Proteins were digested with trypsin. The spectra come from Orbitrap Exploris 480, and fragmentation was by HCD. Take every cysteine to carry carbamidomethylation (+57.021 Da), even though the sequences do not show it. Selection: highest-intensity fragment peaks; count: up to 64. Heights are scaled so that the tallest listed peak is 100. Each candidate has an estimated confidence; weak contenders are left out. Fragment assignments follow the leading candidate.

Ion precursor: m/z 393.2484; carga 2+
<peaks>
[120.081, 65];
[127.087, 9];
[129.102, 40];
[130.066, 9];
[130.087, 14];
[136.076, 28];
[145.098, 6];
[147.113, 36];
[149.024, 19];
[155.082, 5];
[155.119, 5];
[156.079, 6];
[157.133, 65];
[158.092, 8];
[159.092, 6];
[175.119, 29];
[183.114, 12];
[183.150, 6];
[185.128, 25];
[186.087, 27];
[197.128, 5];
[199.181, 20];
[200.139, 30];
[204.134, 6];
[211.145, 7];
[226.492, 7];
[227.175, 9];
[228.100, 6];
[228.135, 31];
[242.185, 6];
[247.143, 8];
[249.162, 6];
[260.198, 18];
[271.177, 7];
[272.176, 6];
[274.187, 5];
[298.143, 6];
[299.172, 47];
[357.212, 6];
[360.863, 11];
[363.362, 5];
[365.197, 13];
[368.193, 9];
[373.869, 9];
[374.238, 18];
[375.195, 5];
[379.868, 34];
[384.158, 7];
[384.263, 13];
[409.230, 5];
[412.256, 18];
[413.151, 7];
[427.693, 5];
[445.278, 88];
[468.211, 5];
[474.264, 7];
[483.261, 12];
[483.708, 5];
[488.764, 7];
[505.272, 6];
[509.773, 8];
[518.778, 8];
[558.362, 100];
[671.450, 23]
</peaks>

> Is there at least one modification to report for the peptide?
Yes. To report: carbamylation on the N-terminus.

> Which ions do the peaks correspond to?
{"y1+": 147.113, "y2+": 260.198, "y3+": 374.238, "y4+": 445.278, "y5+": 558.362, "y6+": 671.450, "b2+": 228.135, "b4+": 412.256, "y1-H2O+": 129.102, "y1-NH3+": 130.087, "y2-H2O+": 242.185, "y3-NH3+": 357.212, "a2+": 200.139, "a4+": 384.263, "int. IAN": 299.172}

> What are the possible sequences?
(+43.01)-ALIANIK (90%)

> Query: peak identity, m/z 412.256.
m/z 412.256 is due to b4+, that is, the first 4 residues (ALIA), charge 1+.